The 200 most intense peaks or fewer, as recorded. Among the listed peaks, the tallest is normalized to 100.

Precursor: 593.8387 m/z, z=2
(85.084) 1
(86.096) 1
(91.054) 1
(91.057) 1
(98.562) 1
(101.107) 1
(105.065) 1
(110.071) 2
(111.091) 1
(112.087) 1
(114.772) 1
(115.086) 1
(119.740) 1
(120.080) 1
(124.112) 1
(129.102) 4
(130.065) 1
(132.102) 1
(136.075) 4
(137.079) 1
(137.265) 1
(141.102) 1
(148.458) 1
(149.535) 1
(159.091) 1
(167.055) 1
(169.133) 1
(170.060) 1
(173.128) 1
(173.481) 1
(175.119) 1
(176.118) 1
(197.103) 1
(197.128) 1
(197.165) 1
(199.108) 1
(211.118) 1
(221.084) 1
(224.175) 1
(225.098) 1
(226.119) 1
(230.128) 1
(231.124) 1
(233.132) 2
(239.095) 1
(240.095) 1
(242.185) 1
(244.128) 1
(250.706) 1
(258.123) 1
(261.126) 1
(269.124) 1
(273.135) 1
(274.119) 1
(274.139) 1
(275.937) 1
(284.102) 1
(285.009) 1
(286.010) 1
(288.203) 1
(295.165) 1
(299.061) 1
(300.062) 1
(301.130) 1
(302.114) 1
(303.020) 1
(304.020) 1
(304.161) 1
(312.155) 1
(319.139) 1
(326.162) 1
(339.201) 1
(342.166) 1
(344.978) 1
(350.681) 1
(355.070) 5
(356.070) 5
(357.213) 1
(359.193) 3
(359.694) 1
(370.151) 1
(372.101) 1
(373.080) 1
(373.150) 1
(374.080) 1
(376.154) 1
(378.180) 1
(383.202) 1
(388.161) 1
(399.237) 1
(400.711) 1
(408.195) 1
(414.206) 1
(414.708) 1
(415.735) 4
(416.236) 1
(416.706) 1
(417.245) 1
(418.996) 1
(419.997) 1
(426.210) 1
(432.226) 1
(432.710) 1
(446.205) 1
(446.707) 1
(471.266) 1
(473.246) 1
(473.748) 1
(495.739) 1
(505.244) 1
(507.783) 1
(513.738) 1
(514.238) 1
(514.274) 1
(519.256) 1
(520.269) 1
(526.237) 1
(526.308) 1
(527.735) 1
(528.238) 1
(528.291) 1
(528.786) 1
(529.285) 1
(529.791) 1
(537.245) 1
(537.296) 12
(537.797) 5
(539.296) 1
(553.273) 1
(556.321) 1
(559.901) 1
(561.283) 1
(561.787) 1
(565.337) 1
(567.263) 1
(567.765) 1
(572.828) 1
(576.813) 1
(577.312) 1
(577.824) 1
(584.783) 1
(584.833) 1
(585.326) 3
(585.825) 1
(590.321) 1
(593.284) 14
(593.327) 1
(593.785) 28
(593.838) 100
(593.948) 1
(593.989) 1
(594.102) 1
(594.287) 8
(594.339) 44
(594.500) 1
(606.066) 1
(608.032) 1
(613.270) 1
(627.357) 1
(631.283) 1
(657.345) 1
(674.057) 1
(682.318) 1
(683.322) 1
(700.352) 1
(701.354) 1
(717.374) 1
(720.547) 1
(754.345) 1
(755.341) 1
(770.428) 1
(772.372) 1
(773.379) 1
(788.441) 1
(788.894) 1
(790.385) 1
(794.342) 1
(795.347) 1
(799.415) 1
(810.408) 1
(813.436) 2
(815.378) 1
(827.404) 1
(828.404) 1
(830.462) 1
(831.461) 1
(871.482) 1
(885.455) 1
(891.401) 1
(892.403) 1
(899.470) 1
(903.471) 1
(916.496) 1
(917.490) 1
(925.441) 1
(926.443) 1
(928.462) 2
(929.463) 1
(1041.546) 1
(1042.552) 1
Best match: unassigned
Precursor neutral mass: 1185.663 Da
Seems to contain ions of: M[Oxidation]LDKYSHYL (2+, m/z 593.29): y(1) 132.10, b(2) 261.13, y(2) 295.17, b(3) 376.15, y(3) 432.23, y(4) 519.26, y(5) 682.32, b(6) 754.35, b(7) 891.40, y(7) 925.44

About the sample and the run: The sample originates from Homo sapiens. Conditions of this sample: run type: fraction series; strain: SK-N-MC expressing HLA-A*02:01; material: cells; health: Ewing sarcoma; treatment: interferon gamma; dose: 100 IU/mL; time: 24 h; extract: HLA class I peptides (bb7.2 immunoprecipitation); fraction: 10. The spectra come from peptides that were not subjected to protease digestion. Fragmentation was carried out by HCD, with Orbitrap Fusion as the instrument.